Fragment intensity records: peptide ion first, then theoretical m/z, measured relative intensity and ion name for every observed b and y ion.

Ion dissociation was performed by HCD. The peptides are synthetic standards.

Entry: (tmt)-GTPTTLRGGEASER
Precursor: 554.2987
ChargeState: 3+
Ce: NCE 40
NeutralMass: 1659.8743
mz: [175.119,287.192,304.162,388.239,391.194,431.212,462.231,478.790,485.292,487.754,535.811,538.278,586.340,588.802,591.273,600.333,635.851,637.328,648.295,679.367,687.387,687.852,705.316,743.889,800.472,974.501]
relInt: [100,10,4,51,6,3,36,10,1,6,2,3,39,4,4,38,18,17,11,19,28,3,73,26,7,1]
label: ["y1+","b1+","y2+","b2+","y3+","y8++","y4+","b7++","b3+","y9++","b9++","y10++","b4+","y11++","y5+","b10++","b11++","y12++","y6+","b12++","b5+","y13++","y7+","b13++","b6+","y9+"]

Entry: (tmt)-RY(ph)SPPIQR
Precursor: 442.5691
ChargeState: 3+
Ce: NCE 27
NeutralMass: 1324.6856
mz: [175.119,193.639,257.161,303.178,305.687,315.154,358.670,407.197,455.723,512.265,513.314,576.294,610.367,697.399,716.333,1023.523]
relInt: [79,10,5,19,58,37,76,23,26,100,90,98,58,16,11,5]
label: ["y1+","b1++","y4++","y2+","y5++","b2++","b3++","b4++","b5++","b6++","y4+","b7++","y5+","y6+","b3+","b6+"]

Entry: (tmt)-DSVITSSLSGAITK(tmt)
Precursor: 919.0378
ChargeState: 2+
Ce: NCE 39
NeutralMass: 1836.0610
mz: [345.197,376.276,432.229,477.323,503.311,531.298,590.407,644.382,661.445,718.466,745.429,805.498,832.461,918.582,1005.614,1032.578,1092.646,1119.609,1176.631,1193.694,1247.668,1306.778,1360.752,1405.846,1461.800,1492.878]
relInt: [48,55,77,65,48,100,24,57,12,22,23,28,13,12,11,7,12,6,6,17,9,8,4,2,1,2]
label: ["b1+","y1+","b2+","y2+","y8++","b3+","y3+","b4+","y4+","y5+","b5+","y6+","b6+","y7+","y8+","b8+","y9+","b9+","b10+","y10+","b11+","y11+","b12+","y12+","b13+","y13+"]

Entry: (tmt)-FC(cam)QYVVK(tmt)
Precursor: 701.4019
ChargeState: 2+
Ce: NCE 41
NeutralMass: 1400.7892
mz: [376.276,377.239,475.344,537.269,574.413,665.328,737.476,828.391,865.534,927.460,1025.565,1026.528]
relInt: [94,57,69,49,44,89,33,100,5,45,12,22]
label: ["y1+","b1+","y2+","b2+","y3+","b3+","y4+","b4+","y5+","b5+","y6+","b6+"]

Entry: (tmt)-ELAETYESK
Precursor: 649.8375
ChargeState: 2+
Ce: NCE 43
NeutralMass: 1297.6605
mz: [147.113,234.145,359.213,363.187,472.297,543.334,672.377,773.424,936.488,1065.530]
relInt: [39,61,65,5,65,76,100,61,7,5]
label: ["y1+","y2+","b1+","y3+","b2+","b3+","b4+","b5+","b6+","b7+"]

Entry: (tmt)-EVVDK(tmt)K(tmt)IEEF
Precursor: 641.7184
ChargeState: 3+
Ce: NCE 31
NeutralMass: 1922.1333
mz: [166.086,359.213,458.281,515.321,557.350,626.389,672.377,683.903,733.437,782.971,815.013,894.513]
relInt: [3,14,10,4,5,100,48,9,11,27,3,5]
label: ["y1+","b1+","b2+","b5++","b3+","y6++","b4+","y7++","y8++","y9++","b8++","y5+"]

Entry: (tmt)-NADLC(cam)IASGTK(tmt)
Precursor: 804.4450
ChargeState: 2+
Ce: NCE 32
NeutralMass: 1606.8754
mz: [344.213,376.276,415.250,477.323,530.277,534.345,621.377,643.361,692.414,803.392,805.498,916.476,965.529,987.513,1074.545,1078.613,1131.567,1193.640,1232.614,1264.677]
relInt: [27,56,20,12,100,22,42,27,49,42,18,28,32,30,13,54,7,18,12,16]
label: ["b1+","y1+","b2+","y2+","b3+","y3+","y4+","b4+","y5+","b5+","y6+","b6+","y7+","b7+","b8+","y8+","b9+","y9+","b10+","y10+"]

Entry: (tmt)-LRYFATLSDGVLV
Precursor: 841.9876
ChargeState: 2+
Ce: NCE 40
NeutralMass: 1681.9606
mz: [118.086,231.170,343.254,491.290,499.355,547.832,591.348,648.861,677.372,726.906,809.487,880.524,981.572,1094.656,1181.688,1296.715,1353.736]
relInt: [3,28,9,21,8,11,14,100,63,4,3,5,13,4,4,33,28]
label: ["y1+","y2+","b1+","b6++","b2+","b7++","b8++","b9++","b10++","b11++","b4+","b5+","b6+","b7+","b8+","b9+","b10+"]

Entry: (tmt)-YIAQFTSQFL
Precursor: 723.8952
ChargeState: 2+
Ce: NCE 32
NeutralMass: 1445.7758
mz: [132.102,279.170,393.234,494.261,506.318,577.355,705.413,852.482,953.529,1040.561,1168.620]
relInt: [6,35,10,3,17,31,100,52,27,15,21]
label: ["y1+","y2+","b1+","y4+","b2+","b3+","b4+","b5+","b6+","b7+","b8+"]

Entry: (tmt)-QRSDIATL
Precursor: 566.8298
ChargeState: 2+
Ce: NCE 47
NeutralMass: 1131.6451
mz: [132.102,233.150,358.229,358.698,415.240,450.759,501.283,716.389,829.473]
relInt: [7,7,5,100,6,4,1,12,2]
label: ["y1+","y2+","b1+","b4++","b5++","b6++","b7++","b4+","b5+"]

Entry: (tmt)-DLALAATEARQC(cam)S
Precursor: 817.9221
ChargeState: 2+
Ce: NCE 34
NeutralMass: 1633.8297
mz: [266.081,345.197,394.139,458.281,529.318,550.240,621.277,642.402,713.440,750.320,784.477,851.368,885.524,922.405,993.442,1014.567,1085.604,1106.526,1177.563,1290.647]
relInt: [5,100,3,43,67,2,25,29,27,3,14,5,8,11,17,7,6,12,14,17]
label: ["y2+","b1+","y3+","b2+","b3+","y4+","y5+","b4+","b5+","y6+","b6+","y7+","b7+","y8+","y9+","b8+","b9+","y10+","y11+","y12+"]

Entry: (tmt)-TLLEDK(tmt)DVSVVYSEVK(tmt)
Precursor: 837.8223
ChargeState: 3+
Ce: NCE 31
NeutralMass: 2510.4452
mz: [331.218,376.276,444.302,475.344,557.386,579.860,604.387,637.374,686.429,686.908,691.419,730.424,779.958,801.456,829.492,854.482,856.006,911.024,913.519,953.551,954.540,978.041,1019.061,1034.583,1052.619,1068.596,1091.125,1139.651,1238.719,1273.740,1353.746,1372.809,1558.909,1657.978]
relInt: [13,34,12,28,9,9,14,100,12,38,37,58,64,39,85,50,57,31,11,32,23,9,23,10,10,15,12,17,20,2,3,1,2,1]
label: ["b1+","y1+","b2+","y2+","b3+","b6++","y3+","b7++","b4+","b8++","y4+","b9++","b10++","b5+","b11++","y5+","y11++","b12++","y12++","y6+","b13++","y13++","b14++","y14++","y7+","b15++","y15++","y8+","y9+","b7+","y10+","b8+","b10+","b11+"]

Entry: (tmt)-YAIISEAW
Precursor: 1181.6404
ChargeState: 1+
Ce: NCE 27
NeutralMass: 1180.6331
mz: [393.234,464.271,577.355,690.439,777.471,906.513,977.551]
relInt: [12,22,72,76,33,82,100]
label: ["b1+","b2+","b3+","b4+","b5+","b6+","b7+"]

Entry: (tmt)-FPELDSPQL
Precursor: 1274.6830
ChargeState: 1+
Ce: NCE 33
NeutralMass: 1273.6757
mz: [357.213,377.239,444.245,474.291,603.334,716.418,831.445,898.452,918.477,1015.530,1143.588]
relInt: [23,68,5,5,28,15,100,21,41,4,10]
label: ["y3+","b1+","y4+","b2+","b3+","b4+","b5+","y8+","b6+","b7+","b8+"]